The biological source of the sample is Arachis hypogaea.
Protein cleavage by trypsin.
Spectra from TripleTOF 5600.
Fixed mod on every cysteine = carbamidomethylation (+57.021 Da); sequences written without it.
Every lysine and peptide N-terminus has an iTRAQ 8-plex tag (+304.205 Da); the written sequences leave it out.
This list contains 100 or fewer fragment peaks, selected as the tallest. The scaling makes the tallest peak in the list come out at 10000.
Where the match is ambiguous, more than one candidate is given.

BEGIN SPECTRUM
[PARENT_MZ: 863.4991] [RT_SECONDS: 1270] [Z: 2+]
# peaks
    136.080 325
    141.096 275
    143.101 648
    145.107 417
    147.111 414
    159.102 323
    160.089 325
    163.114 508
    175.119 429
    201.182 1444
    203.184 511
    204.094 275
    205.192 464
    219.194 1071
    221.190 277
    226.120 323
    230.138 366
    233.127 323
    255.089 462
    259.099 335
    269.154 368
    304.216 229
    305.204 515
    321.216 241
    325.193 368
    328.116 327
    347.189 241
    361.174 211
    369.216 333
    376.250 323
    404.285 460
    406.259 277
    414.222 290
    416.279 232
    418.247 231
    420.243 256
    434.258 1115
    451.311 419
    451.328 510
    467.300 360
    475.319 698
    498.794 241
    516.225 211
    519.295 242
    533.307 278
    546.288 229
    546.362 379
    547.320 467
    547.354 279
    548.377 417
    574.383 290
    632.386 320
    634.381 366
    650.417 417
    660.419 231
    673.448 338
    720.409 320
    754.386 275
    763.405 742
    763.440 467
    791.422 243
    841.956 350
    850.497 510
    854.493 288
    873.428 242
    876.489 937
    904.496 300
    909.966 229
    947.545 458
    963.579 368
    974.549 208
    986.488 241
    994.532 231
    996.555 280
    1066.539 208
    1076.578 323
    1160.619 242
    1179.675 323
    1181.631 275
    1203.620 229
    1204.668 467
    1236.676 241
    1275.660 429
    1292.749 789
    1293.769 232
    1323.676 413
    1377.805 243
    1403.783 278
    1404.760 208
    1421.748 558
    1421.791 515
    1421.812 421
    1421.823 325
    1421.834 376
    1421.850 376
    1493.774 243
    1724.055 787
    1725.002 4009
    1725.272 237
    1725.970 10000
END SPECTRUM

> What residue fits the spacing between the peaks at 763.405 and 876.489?
Taking the difference yields 113.084, in agreement with leucine or isoleucine (L/I), residue mass 113.084.

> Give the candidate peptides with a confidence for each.
ELSEIAEQAK
Estimated confidence: very high

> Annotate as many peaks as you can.
406.259 a1, 434.258 b1, 451.311 y1, 634.381 b3, 650.417 y3, 763.405 b4, 850.497 y5, 854.493 p-H2O²⁺, 876.489 b5, 947.545 b6, 963.579 y6, 1076.578 b7, 1179.675 y8, 1275.660 b9, 1292.749 y9

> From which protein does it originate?
Plasma membrane ATPase (Ahy_A04g020463, A0A445DHT1), residues 908 to 917; the same sequence is also encoded elsewhere (other genes: 7).

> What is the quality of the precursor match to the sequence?
The deviation from the calculated m/z of 863.4958 is +3.9 ppm.